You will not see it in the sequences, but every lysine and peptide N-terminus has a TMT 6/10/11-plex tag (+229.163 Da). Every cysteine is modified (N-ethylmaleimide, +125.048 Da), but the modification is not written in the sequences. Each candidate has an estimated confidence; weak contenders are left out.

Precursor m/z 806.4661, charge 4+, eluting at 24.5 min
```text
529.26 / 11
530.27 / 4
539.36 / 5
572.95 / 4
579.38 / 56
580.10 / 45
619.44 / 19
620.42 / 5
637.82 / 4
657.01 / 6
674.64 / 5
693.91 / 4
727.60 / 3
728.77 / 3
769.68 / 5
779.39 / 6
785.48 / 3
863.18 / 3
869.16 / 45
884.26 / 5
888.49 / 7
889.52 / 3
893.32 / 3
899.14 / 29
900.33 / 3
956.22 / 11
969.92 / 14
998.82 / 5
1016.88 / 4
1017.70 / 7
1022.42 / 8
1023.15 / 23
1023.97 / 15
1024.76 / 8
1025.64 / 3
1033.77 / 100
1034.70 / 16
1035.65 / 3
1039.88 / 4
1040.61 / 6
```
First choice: SPDGNKSPAPKPSDLRPGDVSGK
How sure: 90%
Chemical formula: C129[13C]16H240N34[15N]4O43
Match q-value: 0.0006
From protein: Caldesmon 1 (Cald1, E9QA15)
Location: 728-750
Protein's organism: Mus musculus
Residues whose order the peaks leave open: P2-D3, G4-A9, P10-K11, P12-D14, L15-R16, P17-D19, V20-K23
What each peak is:
b3	529.26
b3 iso1	530.27
y9++	579.38
y4	619.44
y4 iso1	620.42
b19+++	869.16
b11++	884.26
y7	888.49
y7 iso1	889.52
y20+++ or y13-NH3++	899.14
y14++	956.22
y22+++	969.92
b14++	1033.77

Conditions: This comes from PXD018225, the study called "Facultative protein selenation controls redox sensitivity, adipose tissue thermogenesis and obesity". Sample from Mus musculus. Enzyme used for proteolysis: trypsin. Acquisition: CID on LTQ Orbitrap Velos. Fragments were measured at unit resolution, so match them within 0.5 m/z.